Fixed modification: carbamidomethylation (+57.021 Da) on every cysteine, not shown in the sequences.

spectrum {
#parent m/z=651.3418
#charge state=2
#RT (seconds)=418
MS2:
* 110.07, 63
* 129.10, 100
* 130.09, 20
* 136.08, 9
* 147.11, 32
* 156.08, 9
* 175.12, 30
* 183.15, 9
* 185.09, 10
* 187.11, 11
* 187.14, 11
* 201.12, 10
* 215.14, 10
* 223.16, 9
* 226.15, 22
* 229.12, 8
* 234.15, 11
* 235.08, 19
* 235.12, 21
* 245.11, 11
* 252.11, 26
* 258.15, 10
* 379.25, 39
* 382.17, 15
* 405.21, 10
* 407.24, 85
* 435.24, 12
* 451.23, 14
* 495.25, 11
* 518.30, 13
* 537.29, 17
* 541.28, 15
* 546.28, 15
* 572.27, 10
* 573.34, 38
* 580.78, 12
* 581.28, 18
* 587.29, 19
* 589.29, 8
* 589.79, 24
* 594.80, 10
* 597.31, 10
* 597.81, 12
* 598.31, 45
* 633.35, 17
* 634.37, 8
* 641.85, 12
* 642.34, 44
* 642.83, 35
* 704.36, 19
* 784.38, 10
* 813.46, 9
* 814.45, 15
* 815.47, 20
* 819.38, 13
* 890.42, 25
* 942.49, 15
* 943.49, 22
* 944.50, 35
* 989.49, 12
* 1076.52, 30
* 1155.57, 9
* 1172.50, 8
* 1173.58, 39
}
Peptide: KPSVADGELGNSK - 90%
Modifications: none; Molecular formula: C54H92N16O21; Monoisotopic mass: 1300.6623 Da; Precursor error: +5.2 ppm; Matched intensity: 34%; Cleavages seen: 10 of 12; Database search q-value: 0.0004; Observed mass: 1300.669 Da; Residues whose order the peaks leave open: G7-E8, G10-N11
Ions assigned: 129.10 y1-H2O, 130.09 y1-NH3, 147.11 y1, 226.15 b2, 234.15 y2, 258.15 internal-SVA, 405.21 y4, 495.25 y10(2+), 518.30 y5, 587.29 y12(2+), 642.34 prec-H2O(2+), 704.36 y7, 784.38 b8, 819.38 y8, 890.42 y9, 989.49 y10, 1076.52 y11, 1155.57 b12, 1173.58 y12

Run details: The material is from Saccharomyces cerevisiae. Digested with trypsin. Spectra were acquired by HCD fragmentation; the instrument was Q Exactive HF.